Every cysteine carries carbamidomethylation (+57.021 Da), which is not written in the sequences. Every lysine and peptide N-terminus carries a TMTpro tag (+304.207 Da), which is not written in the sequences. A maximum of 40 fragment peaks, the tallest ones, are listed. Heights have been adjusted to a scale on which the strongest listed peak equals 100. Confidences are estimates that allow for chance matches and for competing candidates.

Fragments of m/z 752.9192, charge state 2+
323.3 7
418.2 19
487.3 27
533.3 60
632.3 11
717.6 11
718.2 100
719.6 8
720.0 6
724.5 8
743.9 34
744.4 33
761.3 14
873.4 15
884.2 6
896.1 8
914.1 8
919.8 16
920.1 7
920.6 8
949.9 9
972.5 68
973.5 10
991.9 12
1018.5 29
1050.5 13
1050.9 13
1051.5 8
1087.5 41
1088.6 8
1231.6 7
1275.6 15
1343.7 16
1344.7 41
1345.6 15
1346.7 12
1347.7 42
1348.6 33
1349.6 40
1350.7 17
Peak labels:
487.3: y5
744.4: y8
873.4: y9
972.5: y10
1087.5: y11
418.2: b1
533.3: b2
632.3: b3
761.3: b4
1018.5: b7
1231.6: b10
743.9: precursor-H2O++
973.5: y10 13C
1088.6: y11 13C
Best candidate: IDVEGAEGGVVR (very high, 99%)
Modified residues: only the fixed ones | Formula: C58[13C]7H110N16[15N]2O22 | Share of listed intensity explained: 44% | Backbone bonds with an ion: 6 of 11 | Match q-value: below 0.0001 | Source protein: Methyltransferase FkbM domain-containing protein (KY5_4302, A0A291QBZ5) | Position in protein: 204-215 | Species: Streptomyces formicae | Residues the ladder does not order: G5-E7, G8-V10, V11-R12

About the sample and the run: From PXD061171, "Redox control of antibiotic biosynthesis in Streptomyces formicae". Species sampled: Streptomyces formicae. Recorded for this sample: material: whole-cell biomass; medium: SFM agar; time: 5 days growth. Digest: trypsin. Spectra were acquired by CID fragmentation; the instrument was Orbitrap Eclipse. Low-resolution MS/MS; allow 0.5 m/z on fragment masses.